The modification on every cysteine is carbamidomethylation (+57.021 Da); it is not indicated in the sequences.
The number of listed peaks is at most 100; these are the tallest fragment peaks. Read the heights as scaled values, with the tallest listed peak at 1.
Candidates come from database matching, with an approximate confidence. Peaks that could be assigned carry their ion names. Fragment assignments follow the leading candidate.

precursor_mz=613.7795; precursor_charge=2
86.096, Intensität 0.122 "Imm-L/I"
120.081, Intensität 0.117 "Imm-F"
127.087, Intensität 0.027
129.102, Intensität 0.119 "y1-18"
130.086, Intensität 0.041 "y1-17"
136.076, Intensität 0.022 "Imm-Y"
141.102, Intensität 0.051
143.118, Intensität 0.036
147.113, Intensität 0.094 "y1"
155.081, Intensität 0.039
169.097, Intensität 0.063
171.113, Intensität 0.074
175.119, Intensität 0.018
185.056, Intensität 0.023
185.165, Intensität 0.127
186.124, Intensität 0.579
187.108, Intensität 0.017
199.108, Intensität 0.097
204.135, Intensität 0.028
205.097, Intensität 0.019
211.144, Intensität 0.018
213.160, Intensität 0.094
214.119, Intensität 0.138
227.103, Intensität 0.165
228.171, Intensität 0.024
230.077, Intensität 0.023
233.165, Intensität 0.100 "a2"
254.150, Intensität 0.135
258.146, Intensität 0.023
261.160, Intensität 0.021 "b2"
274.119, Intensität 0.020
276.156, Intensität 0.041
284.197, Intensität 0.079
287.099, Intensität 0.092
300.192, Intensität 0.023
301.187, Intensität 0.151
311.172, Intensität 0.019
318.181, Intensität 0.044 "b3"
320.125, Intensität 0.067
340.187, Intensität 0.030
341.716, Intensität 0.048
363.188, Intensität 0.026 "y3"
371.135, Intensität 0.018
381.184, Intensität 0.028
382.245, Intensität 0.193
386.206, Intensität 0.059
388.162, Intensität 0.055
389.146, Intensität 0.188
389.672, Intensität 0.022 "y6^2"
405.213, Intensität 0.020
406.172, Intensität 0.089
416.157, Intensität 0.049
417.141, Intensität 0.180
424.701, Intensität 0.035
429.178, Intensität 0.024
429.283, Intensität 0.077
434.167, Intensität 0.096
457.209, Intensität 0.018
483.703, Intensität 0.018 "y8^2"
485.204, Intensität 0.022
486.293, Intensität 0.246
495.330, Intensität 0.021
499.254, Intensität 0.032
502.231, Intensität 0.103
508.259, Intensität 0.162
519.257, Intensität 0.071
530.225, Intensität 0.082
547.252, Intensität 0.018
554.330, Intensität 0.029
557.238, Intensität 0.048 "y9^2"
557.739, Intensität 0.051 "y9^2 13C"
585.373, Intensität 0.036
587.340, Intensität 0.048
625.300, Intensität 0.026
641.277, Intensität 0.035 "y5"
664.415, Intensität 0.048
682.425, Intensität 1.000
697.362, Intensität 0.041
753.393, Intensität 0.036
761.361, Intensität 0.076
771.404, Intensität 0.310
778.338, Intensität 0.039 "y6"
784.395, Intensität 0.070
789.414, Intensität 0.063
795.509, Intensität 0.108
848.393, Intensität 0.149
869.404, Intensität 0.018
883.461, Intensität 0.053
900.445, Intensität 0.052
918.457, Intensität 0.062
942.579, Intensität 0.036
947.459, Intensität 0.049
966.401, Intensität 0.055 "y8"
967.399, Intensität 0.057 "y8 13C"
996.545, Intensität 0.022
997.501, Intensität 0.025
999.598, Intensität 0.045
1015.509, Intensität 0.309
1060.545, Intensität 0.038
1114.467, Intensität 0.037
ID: IFGMHYDTDK (high)
Modifications: none
Chemical formula: C55H79N13O17S
Monoisotopic mass: 1225.5438 Da
Intensity explained: 13%
Neutral mass: 1225.544 Da

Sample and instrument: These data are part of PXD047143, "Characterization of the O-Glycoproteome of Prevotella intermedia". The sample material stems from Prevotella intermedia ATCC 25611 = DSM 20706. Sample details: strain: ATCC 25611. Protein cleavage by trypsin. Instrument for these spectra: Orbitrap Fusion Lumos.